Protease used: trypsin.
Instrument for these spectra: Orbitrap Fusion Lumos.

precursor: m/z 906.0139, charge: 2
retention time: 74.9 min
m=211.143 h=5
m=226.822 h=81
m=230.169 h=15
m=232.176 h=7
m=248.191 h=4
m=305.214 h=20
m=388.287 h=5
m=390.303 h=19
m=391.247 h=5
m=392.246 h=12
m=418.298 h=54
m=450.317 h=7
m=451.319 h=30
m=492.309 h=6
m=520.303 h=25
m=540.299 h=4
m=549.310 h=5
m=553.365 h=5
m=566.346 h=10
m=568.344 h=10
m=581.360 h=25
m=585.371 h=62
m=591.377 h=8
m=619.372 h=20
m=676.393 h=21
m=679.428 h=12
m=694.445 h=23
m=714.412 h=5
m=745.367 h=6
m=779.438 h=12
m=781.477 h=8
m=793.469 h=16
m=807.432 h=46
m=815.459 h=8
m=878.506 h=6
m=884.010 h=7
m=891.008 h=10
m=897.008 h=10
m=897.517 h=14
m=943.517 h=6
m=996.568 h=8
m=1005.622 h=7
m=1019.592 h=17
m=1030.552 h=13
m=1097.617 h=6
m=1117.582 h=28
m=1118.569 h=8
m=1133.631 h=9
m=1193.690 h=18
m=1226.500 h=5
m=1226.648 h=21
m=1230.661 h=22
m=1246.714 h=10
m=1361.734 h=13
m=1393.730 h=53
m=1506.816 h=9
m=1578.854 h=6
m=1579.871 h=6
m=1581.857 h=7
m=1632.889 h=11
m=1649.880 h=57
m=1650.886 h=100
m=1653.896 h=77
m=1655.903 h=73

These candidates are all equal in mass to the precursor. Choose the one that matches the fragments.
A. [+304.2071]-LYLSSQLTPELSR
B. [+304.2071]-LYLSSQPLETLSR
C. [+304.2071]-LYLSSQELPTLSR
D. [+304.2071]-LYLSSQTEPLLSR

Answer: D
Counting the matched b and y ions gives 11 for A, 11 for B, 11 for C and 15 for D.

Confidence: 0.99
Ions assigned:
| m/z | ion |
|---|---|
| 305.214 | whole tag |
| 390.303 | a1+ |
| 418.298 | b1+ |
| 553.365 | a2+ |
| 568.344 | y5-NH3+ |
| 581.360 | b2+ |
| 585.371 | y5+ |
| 694.445 | b3+ |
| 714.412 | y6+ |
| 781.477 | b4+ |
| 815.459 | y7+ |
| 897.008 | precursor-H2O++ |
| 897.517 | precursor-H2O++ iso1 |
| 943.517 | y8+ |
| 996.568 | b6+ |
| 1030.552 | y9+ |
| 1097.617 | b7+ |
| 1117.582 | y10+ |
| 1226.648 | b8+ |
| 1230.661 | y11+ |
| 1393.730 | y12+ |
Further peaks fit a co-eluting peptide: [+304.2071]-SQVGMVLNLDK[+304.2071] [z=2] - y1+ 451.319, b2+ 520.303, y2+ 566.346, b3+ 619.372, b4+ 676.393, y3+ 679.428, y4+ 793.469, b5+ 807.432, y6+ 1005.622, b7+ 1019.592, b8+ 1133.631, y8+ 1193.690, b9+ 1246.714, b10+ 1361.734